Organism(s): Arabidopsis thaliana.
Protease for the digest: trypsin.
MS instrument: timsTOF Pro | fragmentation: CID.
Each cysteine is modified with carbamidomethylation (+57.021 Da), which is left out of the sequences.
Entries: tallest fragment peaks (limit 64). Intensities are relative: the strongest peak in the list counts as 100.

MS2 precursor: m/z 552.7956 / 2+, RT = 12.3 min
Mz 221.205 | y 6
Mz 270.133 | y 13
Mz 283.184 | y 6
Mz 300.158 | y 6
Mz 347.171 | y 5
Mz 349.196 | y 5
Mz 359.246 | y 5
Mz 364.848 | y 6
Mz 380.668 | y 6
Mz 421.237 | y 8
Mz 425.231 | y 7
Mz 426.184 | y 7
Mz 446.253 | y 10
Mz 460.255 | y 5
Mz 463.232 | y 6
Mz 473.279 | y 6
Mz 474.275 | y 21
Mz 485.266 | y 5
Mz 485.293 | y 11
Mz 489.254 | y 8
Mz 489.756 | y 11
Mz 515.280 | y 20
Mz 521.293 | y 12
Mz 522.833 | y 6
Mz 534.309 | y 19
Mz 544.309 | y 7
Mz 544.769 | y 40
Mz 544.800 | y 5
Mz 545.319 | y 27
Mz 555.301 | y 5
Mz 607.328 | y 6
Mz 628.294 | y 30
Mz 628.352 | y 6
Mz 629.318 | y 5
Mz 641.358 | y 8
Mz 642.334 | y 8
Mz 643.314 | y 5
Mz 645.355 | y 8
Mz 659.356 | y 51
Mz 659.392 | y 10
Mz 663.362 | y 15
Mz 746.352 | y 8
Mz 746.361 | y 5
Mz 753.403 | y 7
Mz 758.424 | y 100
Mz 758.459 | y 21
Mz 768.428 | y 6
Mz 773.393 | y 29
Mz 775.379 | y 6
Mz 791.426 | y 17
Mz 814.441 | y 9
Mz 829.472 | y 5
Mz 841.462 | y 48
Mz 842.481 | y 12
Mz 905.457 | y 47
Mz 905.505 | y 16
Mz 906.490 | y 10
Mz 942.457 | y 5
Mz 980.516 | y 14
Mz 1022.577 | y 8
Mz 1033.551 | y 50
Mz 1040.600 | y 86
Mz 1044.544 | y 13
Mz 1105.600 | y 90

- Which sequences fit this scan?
  - AKM[Oxidation]VNADLAR: 99%

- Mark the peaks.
  359.246 -> y3 | 474.275 -> y4 | 545.319 -> y5 | 659.356 -> y6 | 758.424 -> y7 | 905.457 -> y8 | 1033.551 -> y9 | 347.171 -> b3 | 446.253 -> b4 | 746.352 -> b7 | 642.334 -> y6-NH3 | 841.462 -> y8-CH4SO | 300.158 -> internal ADL | 489.254 -> internal KM[Oxidation]VN

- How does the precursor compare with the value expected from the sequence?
  Calculated m/z 552.7951 implies an error of +0.8 ppm.

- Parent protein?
  Large ribosomal subunit protein uL4y (RPL4D, P49691), residues 289 to 298 (not unique: other genes encoding it, 8).